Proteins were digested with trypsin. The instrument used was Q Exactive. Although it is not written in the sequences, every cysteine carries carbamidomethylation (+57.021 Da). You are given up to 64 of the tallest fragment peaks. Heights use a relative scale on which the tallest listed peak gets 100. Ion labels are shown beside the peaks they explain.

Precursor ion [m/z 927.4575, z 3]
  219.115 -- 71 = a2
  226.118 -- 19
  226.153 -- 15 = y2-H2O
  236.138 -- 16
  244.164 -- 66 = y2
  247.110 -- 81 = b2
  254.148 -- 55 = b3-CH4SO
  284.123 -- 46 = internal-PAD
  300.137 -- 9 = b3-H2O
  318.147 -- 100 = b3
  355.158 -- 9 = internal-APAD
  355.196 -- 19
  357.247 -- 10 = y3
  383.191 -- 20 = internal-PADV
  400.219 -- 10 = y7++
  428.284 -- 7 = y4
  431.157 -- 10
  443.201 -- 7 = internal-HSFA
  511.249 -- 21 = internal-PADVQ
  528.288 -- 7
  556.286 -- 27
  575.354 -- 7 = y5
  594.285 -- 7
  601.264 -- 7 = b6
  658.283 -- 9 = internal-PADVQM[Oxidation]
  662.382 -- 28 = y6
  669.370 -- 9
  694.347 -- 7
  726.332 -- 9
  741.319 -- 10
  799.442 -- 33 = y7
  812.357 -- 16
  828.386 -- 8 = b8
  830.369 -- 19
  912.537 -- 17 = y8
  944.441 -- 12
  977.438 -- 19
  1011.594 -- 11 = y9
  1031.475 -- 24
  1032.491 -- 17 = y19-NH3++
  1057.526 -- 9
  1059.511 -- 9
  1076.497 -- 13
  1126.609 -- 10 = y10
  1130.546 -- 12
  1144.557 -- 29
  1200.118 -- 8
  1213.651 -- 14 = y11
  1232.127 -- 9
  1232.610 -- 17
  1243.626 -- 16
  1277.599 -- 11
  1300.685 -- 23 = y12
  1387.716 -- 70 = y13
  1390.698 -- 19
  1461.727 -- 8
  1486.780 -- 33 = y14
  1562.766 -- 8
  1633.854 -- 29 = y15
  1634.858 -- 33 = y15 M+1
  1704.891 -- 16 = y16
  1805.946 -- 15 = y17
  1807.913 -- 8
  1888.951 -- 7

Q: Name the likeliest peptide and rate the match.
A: M[Oxidation]VAPADVQM[Oxidation]TAFVSSSDVLHSFALPK - 99%